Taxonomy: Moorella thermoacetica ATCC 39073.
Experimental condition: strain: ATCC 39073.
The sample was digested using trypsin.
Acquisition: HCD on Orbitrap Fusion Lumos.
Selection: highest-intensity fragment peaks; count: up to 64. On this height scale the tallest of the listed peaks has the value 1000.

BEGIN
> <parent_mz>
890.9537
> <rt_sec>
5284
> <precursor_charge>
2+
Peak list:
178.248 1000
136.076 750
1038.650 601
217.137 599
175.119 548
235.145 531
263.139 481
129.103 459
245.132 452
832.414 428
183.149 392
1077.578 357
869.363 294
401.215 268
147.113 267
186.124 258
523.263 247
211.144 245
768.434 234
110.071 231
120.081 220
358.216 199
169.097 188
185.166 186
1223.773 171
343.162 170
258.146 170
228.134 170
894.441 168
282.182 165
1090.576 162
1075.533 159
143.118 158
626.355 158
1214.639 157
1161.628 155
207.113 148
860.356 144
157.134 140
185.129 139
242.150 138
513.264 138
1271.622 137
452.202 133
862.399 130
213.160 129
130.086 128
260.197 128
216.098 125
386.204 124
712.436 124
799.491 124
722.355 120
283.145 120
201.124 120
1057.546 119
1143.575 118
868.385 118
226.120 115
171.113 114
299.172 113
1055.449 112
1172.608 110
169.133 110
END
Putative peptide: YVATASIGWPVDLM(ox)NK
Confidence: good
Elemental formula: C81H125N19O24S; Calculated mass: 1779.8866 Da; Precursor error: +3.5 ppm; Explained intensity: 26%; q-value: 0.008; Organism: Moorella thermoacetica; Observed mass: 1779.893 Da; Stretches of unproven order: Y1-V2, A3-I7, G8-W9, P10-N15
Peak identities: 129.103 is y_1-H2O; 130.086 is y_1-NH3; 136.076 is immonium Y; 147.113 is y_1; 235.145 is a_2; 245.132 is b_2-H2O; 258.146 is int. SIG; 263.139 is b_2; 832.414 is y_7; 1075.533 is y_9